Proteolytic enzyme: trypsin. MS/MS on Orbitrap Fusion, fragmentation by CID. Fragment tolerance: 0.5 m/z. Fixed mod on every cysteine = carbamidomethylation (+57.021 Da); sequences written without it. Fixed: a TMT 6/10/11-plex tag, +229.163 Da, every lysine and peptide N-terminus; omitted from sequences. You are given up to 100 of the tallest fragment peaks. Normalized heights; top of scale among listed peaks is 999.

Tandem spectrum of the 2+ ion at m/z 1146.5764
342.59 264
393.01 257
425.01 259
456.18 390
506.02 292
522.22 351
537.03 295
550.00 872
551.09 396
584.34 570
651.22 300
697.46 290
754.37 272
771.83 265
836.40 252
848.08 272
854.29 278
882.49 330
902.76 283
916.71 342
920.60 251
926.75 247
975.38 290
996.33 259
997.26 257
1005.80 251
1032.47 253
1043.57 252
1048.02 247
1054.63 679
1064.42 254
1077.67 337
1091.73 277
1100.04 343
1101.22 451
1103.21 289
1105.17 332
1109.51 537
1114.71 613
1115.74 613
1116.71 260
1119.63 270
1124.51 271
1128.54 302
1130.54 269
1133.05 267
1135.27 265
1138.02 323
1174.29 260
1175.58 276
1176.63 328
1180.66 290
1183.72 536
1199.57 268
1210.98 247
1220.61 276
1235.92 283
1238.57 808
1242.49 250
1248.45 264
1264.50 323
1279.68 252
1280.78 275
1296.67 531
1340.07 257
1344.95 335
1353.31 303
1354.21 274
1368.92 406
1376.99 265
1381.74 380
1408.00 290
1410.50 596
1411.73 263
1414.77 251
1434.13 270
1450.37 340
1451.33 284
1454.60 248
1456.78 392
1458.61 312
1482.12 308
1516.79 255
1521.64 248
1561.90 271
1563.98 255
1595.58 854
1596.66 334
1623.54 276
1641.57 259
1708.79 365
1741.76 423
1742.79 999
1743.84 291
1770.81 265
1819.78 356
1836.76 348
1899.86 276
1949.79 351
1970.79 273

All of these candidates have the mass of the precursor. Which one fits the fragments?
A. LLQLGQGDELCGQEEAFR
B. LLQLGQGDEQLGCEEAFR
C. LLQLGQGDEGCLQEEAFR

Candidate A: LLQLGQGDELCGQEEAFR. Compare the matched b and y ions: 27 for A, 24 for B and 23 for C.

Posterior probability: 99%
Annotated peaks:
1595.58: y(14)
1238.57: y(10)
1054.63: b(8)
1410.50: y(12)
584.34: b(3)
1109.51: y(9)
1183.72: b(9)
1296.67: b(10)
1456.78: b(11)
456.18: b(2)
1708.79: y(15)
1949.79: y(17)
522.22: y(4)
1836.76: y(16)
1596.66: y(14) M+1
882.49: b(6)
1353.31: y(11)
651.22: y(5)
697.46: b(4)
975.38: y(17)^2
1899.86: b(15)
1354.21: y(11) M+1
1970.79: b(16)
754.37: b(5)
1770.81: b(14)
996.33: y(8)
393.01: y(3)
836.40: y(7)
1279.68: b(10)-NH3
1521.64: y(13)-NH3